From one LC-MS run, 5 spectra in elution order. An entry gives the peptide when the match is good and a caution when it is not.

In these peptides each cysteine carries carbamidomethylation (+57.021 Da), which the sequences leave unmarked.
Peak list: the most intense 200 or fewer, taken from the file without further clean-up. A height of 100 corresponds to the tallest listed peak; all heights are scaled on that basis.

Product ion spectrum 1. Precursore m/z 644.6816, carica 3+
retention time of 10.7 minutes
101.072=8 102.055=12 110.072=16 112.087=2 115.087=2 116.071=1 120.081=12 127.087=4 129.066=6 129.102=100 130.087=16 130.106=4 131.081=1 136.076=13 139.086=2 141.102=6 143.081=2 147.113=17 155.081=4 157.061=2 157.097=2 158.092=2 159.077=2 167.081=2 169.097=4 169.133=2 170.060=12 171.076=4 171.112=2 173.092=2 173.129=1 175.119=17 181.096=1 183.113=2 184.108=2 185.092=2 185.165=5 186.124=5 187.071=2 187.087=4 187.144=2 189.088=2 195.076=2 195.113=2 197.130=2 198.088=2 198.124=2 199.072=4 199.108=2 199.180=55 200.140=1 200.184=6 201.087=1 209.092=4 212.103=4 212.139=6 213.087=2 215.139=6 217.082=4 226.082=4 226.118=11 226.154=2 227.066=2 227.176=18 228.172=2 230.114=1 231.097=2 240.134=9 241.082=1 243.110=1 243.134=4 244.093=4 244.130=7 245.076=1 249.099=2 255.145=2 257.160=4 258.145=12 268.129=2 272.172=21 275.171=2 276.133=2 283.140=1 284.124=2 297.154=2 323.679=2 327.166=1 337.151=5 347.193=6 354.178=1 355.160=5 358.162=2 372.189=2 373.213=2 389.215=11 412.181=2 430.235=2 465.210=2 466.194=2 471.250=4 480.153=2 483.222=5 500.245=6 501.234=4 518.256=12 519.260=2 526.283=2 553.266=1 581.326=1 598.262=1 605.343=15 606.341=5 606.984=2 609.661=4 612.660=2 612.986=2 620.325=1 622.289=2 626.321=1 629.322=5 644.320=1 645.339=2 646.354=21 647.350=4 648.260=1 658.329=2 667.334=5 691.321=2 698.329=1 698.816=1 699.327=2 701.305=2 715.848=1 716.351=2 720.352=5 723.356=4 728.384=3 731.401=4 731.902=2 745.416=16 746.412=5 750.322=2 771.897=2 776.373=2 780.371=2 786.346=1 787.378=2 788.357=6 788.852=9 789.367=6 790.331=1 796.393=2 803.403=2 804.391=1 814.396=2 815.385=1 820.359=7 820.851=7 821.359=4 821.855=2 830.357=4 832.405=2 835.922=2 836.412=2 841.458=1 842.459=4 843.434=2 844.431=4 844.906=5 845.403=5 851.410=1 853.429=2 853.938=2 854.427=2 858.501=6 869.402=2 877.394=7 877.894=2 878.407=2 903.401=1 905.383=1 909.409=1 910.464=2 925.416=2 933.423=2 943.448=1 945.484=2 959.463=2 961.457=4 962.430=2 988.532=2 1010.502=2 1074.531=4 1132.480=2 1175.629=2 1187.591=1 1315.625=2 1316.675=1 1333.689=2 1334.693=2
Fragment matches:
- 147.113: y1 +K
- 275.171: y2 +Q
- 389.215: y3 +N
- 195.113: y3++
- 518.256: y4 +E
- 646.354: y5 +K
- 323.679: y5++
- 745.416: y6 +V
- 373.213: y6++
- 858.501: y7 +L
- 1175.629: y10 +STE
- 1333.689: y12 +GT
- 731.401: y13++ +K
- 853.429: y15++ +ED
- 606.984: y16+++ +L
- 227.176: b2 +IL
- 471.250: b4 +ED
- 844.431: b8
- 945.484: b9 +T
- 1074.531: b10 +E
- 129.102: y1-H2O
- 130.087: y1-NH3
- 257.160: y2-H2O
- 258.145: y2-NH3
- 372.189: y3-NH3
- 500.245: y4-H2O
- 501.234: y4-NH3
- 629.322: y5-NH3
- 728.384: y6-NH3
- 1316.675: y12-NH3
- 844.906: y15-NH3++
- 581.326: b5-H2O
- 199.180: a2
- 358.162: internal LED
- 101.072: Imm-Q
- 102.055: Imm-E
- 130.106: y1-H2O iso1
- 200.184: a2 iso1
- 519.260: y4 iso1
- 731.902: y13++ iso1
- 746.412: y6 iso1
- 845.403: y15-NH3++ iso1
- 853.938: y15++ iso1
- 1334.693: y12 iso1
Possible sequences: {"ILEDKGTSTELVKENQK": "high, 99%"}

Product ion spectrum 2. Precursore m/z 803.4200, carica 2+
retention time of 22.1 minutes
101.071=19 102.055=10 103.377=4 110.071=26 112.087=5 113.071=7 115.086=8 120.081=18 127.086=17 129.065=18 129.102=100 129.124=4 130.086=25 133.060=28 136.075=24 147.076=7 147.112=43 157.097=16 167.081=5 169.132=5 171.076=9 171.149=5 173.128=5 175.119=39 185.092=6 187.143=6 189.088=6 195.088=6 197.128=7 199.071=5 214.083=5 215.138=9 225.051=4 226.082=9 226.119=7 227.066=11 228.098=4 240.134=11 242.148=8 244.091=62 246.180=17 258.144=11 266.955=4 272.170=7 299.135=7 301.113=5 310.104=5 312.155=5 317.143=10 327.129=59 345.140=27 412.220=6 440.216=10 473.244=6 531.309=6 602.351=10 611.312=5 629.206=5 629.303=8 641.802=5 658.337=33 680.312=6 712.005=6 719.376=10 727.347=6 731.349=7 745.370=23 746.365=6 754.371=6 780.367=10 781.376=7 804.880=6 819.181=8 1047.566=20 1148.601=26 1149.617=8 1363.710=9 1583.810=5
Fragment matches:
- 147.112: y1 +K
- 246.180: y2 +V
- 531.309: y5 +EGV
- 602.351: y6 +A
- 1047.566: y10
- 1148.601: y11 +T
- 244.091: b2 +N[Deamidated]Q
- 345.140: b3 +T
- 129.102: y1-H2O
- 130.086: y1-NH3
- 226.082: b2-H2O
- 227.066: b2-NH3
- 327.129: b3-H2O
- 440.216: b4-H2O
- 317.143: a3
- 101.071: Imm-Q
- 102.055: Imm-E
Possible sequences: {"N[Deamidated]QTLTSTEKAEGVVK": "medium, 65%", "NQ[Deamidated]TLTSTEKAEGVVK": "very low, 35%"}
The site of the modification is ambiguous.

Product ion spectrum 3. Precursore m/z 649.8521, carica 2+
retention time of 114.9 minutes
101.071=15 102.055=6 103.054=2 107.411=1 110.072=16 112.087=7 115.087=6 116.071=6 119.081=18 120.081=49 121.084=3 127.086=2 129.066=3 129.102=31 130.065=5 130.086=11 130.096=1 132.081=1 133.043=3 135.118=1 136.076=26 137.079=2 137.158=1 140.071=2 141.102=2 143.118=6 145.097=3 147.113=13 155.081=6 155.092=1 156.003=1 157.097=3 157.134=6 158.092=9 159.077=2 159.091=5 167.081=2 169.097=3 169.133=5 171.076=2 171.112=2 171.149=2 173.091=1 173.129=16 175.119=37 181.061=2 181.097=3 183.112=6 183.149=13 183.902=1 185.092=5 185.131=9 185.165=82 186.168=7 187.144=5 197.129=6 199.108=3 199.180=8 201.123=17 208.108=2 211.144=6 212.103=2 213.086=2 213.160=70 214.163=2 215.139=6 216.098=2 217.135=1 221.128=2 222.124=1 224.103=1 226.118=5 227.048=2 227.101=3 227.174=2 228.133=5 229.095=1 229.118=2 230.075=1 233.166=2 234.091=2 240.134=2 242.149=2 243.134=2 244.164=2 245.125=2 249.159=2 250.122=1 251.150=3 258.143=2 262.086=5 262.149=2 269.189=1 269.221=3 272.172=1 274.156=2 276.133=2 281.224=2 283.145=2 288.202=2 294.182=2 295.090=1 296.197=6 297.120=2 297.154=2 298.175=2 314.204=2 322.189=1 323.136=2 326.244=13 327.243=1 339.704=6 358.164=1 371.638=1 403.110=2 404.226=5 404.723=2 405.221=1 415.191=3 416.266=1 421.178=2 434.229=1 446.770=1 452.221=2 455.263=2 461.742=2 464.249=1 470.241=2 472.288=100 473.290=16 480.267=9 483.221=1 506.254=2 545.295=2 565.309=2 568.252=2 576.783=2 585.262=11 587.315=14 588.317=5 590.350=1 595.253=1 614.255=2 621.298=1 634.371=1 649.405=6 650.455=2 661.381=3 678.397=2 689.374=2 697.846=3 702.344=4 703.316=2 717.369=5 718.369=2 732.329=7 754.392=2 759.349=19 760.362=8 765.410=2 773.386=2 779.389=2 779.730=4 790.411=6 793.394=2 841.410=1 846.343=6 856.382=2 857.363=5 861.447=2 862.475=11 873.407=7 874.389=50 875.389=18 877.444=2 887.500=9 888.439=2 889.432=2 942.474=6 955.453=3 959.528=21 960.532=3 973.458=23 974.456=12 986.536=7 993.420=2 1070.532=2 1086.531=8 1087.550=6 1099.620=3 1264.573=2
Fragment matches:
- 175.119: y1 +R
- 262.149: y2 +S
- 472.288: y4 +PL
- 587.315: y5 +D
- 702.344: y6 +D
- 874.389: y8 +N[Deamidated]G
- 973.458: y9 +V
- 213.160: b2 +LV
- 326.244: b3 +I
- 158.092: y1-NH3
- 245.125: y2-NH3
- 455.263: y4-NH3
- 856.382: y8-H2O
- 857.363: y8-NH3
- 955.453: y9-H2O
- 185.165: a2
- 173.129: internal LS-CO
- 183.112: internal LS-H2O
- 183.149: internal PL-CO
- 185.092: internal DP-CO
- 201.123: internal LS
- 211.144: internal PL
- 213.086: internal DP
- 298.175: internal PLS
- 403.110: internal N[Deamidated]GDD
- 112.087: Imm-R-NH3
- 186.168: a2 iso1
- 214.163: b2 iso1
- 473.290: y4 iso1
- 588.317: y5 iso1
- 875.389: y8 iso1
- 974.456: y9 iso1
Possible sequences: {"LVIVN[Deamidated]GDDPLSR": "high, 99%"}

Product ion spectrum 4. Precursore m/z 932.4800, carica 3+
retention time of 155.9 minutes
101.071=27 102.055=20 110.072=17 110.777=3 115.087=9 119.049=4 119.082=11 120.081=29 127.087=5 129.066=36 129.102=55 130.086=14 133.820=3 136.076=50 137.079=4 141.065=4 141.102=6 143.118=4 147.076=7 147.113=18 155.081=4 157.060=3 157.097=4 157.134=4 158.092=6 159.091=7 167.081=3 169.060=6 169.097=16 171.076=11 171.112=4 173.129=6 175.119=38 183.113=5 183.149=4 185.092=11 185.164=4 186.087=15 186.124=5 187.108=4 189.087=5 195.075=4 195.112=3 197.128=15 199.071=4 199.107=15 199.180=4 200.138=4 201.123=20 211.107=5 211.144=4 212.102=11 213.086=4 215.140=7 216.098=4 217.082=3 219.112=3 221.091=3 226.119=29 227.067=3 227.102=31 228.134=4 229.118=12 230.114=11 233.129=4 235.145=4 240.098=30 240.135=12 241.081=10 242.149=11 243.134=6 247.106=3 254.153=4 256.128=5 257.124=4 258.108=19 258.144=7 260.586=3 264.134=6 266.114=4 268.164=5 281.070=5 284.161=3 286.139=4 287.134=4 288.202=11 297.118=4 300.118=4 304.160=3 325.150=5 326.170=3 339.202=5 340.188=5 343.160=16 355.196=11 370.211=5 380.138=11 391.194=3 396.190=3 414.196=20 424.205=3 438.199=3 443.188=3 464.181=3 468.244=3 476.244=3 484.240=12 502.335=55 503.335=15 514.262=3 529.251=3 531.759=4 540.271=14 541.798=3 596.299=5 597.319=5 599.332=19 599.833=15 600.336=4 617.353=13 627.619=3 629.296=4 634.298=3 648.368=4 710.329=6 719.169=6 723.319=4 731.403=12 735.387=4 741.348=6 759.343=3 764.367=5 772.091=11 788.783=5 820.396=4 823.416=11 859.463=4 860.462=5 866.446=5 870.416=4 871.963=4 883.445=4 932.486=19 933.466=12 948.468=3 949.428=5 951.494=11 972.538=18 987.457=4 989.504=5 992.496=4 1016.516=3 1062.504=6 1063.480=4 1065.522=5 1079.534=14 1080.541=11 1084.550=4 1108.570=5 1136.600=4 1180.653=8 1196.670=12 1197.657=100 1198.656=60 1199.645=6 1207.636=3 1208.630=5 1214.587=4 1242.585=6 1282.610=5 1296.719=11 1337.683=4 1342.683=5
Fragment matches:
- 175.119: y1 +R
- 288.202: y2 +L
- 502.335: y4 +TI
- 731.403: y6 +NN[Deamidated]
- 859.463: y7 +Q
- 972.538: y8 +L
- 1197.657: y10 +PQ
- 599.332: y10++
- 1296.719: y11 +V
- 258.108: b2 +EQ
- 741.348: b6
- 158.092: y1-NH3
- 541.798: y9-H2O++
- 240.098: b2-H2O
- 241.081: b2-NH3
- 949.428: b8-H2O
- 1062.504: b9-H2O
- 531.759: b9-H2O++
- 102.055: a1
- 230.114: a2
- 339.202: internal PQL
- 340.188: internal PEL
- 355.196: internal PEK
- 370.211: internal LQQ
- 391.194: internal QYV
- 468.244: internal PELQ
- 484.240: internal PEKE
- 596.299: internal PELQQ
- 101.071: Imm-Q
- 136.076: Imm-Y
- 137.079: Imm-Y iso1
- 503.335: y4 iso1
- 599.833: y10++ iso1
- 600.336: y10++ iso2
- 1198.656: y10 iso1
Possible sequences: {"EQPEKEPELQQYVPQLQNN[Deamidated]TILR": "fairly high, 90%"}

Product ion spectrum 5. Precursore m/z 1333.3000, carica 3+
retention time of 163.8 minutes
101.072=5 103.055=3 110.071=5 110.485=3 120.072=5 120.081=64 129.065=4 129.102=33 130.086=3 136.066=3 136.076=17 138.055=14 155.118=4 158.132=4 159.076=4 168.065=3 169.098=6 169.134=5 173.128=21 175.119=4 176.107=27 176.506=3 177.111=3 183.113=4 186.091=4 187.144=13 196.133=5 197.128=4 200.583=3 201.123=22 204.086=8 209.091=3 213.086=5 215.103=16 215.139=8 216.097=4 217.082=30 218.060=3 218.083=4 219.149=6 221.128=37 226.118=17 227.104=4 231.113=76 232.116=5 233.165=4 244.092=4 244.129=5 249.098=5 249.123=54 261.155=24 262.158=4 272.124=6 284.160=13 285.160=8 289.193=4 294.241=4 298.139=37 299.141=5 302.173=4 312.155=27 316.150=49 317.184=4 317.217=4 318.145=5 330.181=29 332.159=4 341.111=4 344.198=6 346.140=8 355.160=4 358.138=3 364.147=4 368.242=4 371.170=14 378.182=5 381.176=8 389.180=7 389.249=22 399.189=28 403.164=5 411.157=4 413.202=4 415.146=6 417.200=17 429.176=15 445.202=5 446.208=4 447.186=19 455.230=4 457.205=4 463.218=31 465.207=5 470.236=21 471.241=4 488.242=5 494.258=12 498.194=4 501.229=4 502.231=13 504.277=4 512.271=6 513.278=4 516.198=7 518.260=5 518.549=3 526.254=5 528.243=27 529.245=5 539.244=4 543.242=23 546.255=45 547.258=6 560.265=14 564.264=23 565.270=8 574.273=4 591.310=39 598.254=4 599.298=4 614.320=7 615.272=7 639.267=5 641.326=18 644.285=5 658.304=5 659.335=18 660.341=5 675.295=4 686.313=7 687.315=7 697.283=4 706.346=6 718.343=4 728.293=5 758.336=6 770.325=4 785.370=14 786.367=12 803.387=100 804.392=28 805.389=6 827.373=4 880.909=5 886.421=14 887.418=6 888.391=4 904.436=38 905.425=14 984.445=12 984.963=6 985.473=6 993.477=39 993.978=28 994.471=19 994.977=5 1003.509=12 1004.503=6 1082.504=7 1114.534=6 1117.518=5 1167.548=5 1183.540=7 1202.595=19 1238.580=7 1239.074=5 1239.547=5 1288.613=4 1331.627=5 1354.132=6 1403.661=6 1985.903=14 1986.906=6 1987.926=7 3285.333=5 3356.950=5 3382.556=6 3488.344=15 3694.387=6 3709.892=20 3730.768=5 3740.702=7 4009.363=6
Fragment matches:
- 261.155: y2 +NK
- 389.249: y3 +K
- 504.277: y4 +D
- 591.310: y5 +S
- 706.346: y6 +D
- 803.387: y7 +P
- 904.436: y8 +T
- 1003.509: y9 +V
- 1202.595: y11 +AQ
- 1331.627: y12 +E
- 993.477: y18++
- 1238.580: y22++
- 249.123: b2 +FT
- 463.218: b4 +VD
- 564.264: b5 +T
- 129.102: y1-H2O
- 130.086: y1-NH3
- 244.129: y2-NH3
- 574.273: y5-NH3
- 785.370: y7-H2O
- 886.421: y8-H2O
- 1114.534: y10-NH3
- 984.963: y18-NH3++
- 3730.768: y35-H2O
- 231.113: b2-H2O
- 330.181: b3-H2O
- 445.202: b4-H2O
- 546.255: b5-H2O
- 659.335: b6-H2O
- 221.128: a2
- 129.065: internal AG
- 159.076: internal SA
- 173.128: internal TV-CO
- 183.113: internal TV-H2O
- 187.144: internal TI-CO
- 197.128: internal TI-H2O
- 201.123: internal TV
- 209.091: internal PE-H2O
- 213.086: internal DP
- 215.103: internal VD
- 215.139: internal TI
- 216.097: internal SAG
- 217.082: internal DT
- 227.104: internal PE
- 272.124: internal GDV
- 284.160: internal TIS-H2O
- 298.139: internal TVD-H2O
- 302.173: internal TIS
- 316.150: internal TVD
- 346.140: internal DVM
- 378.182: internal MVF
- 403.164: internal GDVM
- 413.202: internal VTPD
- 415.146: internal PDSD
- 417.200: internal TVDT
- 501.229: internal NKEE
- 543.242: internal PDSDK
- 101.072: Imm-Q
- 120.081: Imm-F
- 218.083: internal DT iso1
- 232.116: b2-H2O iso1
- 262.158: y2 iso1
- 299.141: internal TVD-H2O iso1
- 502.231: internal NKEE iso1
- 547.258: b5-H2O iso1
- 565.270: b5 iso1
- 660.341: b6-H2O iso1
- 786.367: y7-H2O iso1
- 804.392: y7 iso1
- 805.389: y7 iso2
- 887.418: y8-H2O iso1
- 985.473: y18-NH3++ iso1
- 993.978: y18++ iso1
- 1004.503: y9 iso1
- 1239.074: y22++ iso1
Possible sequences: {"FTVDTISAGQGDVMVFVEDPEGNKEEAQVTPDSDKNK isolated at M+1": "fairly high, 90%"}

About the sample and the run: Taxonomy: Homo sapiens. Protease used: trypsin. Fragmentation: HCD.